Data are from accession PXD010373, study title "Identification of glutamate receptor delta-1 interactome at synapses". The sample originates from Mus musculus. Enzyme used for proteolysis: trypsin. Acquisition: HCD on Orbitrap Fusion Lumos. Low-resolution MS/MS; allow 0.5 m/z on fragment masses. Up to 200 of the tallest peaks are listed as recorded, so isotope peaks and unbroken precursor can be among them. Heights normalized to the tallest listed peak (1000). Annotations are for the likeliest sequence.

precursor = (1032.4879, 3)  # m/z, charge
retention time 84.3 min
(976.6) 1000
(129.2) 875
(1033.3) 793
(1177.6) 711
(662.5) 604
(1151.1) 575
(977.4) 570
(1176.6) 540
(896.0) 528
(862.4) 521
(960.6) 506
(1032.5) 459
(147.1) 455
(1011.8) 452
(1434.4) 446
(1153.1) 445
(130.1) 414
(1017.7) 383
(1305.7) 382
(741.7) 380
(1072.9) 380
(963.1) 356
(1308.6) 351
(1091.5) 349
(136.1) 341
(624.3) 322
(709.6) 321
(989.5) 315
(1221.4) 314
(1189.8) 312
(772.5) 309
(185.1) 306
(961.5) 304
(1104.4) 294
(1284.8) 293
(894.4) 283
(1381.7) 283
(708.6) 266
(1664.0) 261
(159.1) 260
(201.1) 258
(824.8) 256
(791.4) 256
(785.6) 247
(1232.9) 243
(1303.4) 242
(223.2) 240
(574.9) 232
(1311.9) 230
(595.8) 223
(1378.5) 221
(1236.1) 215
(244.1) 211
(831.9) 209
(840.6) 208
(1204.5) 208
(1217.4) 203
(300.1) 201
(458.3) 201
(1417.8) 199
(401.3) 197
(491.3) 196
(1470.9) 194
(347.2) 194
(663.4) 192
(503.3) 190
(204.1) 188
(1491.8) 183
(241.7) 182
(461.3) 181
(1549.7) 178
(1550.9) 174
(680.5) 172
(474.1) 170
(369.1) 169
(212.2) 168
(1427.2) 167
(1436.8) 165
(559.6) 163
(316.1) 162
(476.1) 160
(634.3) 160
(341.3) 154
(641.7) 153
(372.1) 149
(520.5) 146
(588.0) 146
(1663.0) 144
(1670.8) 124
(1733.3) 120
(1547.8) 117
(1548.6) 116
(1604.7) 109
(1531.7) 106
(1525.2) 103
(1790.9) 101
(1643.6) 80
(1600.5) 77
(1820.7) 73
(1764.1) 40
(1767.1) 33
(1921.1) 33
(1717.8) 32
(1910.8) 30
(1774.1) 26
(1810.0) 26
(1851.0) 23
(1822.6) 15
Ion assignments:
147.1 → y1 +K
347.2 → y3 +TV
476.1 → y4 +E
662.5 → y5 +W
791.4 → y6 +E
862.4 → y7 +A
976.6 → y8 +N
1176.6 → y10 +TV
1305.7 → y11 +E
785.6 → b7
989.5 → b9 +GF
1189.8 → b11 +AE
624.3 → b12²⁺ +G
1547.8 → b15 +GMI
1663.0 → b16 +D
1790.9 → b17 +Q
896.0 → b17²⁺
960.6 → b18²⁺ +E
1153.1 → b22²⁺
1217.4 → b23²⁺ +E
129.2 → y1-H2O
458.3 → y4-H2O
1531.7 → y13-NH3
1434.4 → y26²⁺ or b14
159.1 → imm(W)
663.4 → y5 13C
Match: VKVDDLDGFAEGGMIDQETVNAEWETVK
ID confidence: very high
PTMs: none; Chemical formula: C134H207N33O49S; Calculated monoisotopic mass: 3094.4441 Da; Precursor mass error: -0.7 ppm; Intensity explained: 34%; Backbone bonds with an ion: 15 of 27; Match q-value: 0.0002; Source protein: SR-related and CTD-associated factor 8 (Scaf8, Q6DID3); Organism: Mus musculus